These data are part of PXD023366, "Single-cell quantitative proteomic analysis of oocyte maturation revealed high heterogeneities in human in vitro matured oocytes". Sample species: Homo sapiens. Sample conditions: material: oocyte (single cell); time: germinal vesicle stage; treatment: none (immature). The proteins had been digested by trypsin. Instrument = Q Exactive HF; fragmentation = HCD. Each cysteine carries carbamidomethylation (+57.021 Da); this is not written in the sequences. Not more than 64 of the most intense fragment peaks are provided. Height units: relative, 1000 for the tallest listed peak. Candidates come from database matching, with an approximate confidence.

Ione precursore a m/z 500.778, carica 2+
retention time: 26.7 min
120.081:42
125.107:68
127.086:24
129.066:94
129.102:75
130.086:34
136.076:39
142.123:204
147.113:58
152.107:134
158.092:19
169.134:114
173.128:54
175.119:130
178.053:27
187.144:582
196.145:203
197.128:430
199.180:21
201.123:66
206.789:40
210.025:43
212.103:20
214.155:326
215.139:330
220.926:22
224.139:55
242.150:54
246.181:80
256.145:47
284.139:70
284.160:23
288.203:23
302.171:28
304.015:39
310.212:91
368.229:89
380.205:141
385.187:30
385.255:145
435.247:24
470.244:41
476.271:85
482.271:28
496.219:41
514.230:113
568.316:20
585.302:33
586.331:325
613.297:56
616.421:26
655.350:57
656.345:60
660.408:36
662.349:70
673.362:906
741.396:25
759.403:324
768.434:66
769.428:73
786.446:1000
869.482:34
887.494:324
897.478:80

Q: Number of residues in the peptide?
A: Its length is 8 residues.

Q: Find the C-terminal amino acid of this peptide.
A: It is lysine (K).

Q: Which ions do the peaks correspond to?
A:
- y1 +K, 147.113
- y2 +V, 246.181
- y4 +TE, 476.271
- y5 +W, 662.349
- y6 +P, 759.403
- y6^2, 380.205
- b2 +QI, 242.150
- y1-H2O, 129.102
- y1-NH3, 130.086
- y6-H2O, 741.396
- b2-H2O, 224.139
- a2, 214.155

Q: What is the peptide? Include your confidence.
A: QIPWTEVK - 99%